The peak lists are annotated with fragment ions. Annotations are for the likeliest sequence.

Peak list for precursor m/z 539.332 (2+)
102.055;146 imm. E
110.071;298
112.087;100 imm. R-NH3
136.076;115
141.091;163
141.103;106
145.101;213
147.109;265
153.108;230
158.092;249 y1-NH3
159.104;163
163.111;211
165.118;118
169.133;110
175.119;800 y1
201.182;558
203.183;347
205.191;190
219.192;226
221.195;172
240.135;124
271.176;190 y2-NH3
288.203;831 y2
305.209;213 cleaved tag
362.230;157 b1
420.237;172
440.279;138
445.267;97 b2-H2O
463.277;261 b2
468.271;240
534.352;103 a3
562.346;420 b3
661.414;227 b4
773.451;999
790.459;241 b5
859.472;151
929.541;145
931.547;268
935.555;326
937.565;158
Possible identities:
#1 (itraq8)-GTVVELR (0.99)
Modified residues: an iTRAQ 8-plex tag on the N-terminus
Formula: C40[13C]7H84N13[15N]O14
Calculated mass: 1076.6497 Da
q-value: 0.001
Protein's organism: Capra hircus
Residues the ladder does not order: none

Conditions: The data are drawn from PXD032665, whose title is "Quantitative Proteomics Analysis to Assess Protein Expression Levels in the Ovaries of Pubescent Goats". This one is from Capra hircus. The sample: strain: Anhui white goat; material: ovary; itraq mix: prepubertal and pubertal ovaries. Enzyme used for proteolysis: trypsin. Instrument = Q Exactive HF.